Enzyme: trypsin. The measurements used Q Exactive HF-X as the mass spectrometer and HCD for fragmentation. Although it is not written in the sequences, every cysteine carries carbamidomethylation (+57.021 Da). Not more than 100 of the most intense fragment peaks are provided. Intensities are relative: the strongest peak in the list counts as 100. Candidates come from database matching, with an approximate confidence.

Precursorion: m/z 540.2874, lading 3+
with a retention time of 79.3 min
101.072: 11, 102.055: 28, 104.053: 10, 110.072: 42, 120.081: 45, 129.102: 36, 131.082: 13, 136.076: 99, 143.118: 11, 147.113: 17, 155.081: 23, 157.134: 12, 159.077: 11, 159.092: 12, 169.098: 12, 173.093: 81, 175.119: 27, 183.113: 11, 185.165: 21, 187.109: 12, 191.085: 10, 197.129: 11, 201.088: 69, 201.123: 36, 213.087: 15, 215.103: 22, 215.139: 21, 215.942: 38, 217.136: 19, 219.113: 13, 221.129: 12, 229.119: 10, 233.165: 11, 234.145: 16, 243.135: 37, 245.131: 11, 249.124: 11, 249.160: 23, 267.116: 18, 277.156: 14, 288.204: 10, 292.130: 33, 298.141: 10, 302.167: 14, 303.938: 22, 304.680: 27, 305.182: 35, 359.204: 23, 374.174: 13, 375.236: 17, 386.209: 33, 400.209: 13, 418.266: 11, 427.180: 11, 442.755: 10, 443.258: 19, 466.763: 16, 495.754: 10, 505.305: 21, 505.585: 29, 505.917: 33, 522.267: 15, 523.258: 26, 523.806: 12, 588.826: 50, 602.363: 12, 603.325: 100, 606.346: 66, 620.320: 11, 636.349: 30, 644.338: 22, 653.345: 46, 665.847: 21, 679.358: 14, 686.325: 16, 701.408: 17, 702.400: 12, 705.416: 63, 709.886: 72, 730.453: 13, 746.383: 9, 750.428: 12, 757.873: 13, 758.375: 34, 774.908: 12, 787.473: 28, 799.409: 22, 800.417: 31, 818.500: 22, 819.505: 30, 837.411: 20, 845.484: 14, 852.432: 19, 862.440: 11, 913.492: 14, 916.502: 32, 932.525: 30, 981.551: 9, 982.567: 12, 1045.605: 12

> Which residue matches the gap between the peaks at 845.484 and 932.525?
A difference of 87.041 is observed; it matches serine (S), residue mass 87.032.

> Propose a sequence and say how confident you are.
AELEMLSDKNLSLR (confidence 99%)

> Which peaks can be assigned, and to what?
175.12 -> y1 | 288.20 -> y2 | 375.24 -> y3 | 602.36 -> y5 | 730.45 -> y6 | 845.48 -> y7 | 932.53 -> y8 | 466.76 -> y8 2+ | 1045.61 -> y9 | 588.83 -> y10 2+ | 653.35 -> y11 2+ | 709.89 -> y12 2+ | 201.09 -> b2 | 644.34 -> y11-H2O 2+ | 173.09 -> a2 | 374.17 -> int(LEM) | 102.06 -> imm E | 104.05 -> imm M

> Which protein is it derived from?
Utrophin (Utrn, E9Q6R7), residues 2142 to 2155.

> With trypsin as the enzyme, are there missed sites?
Cleavage did not occur after K9; the total is 1.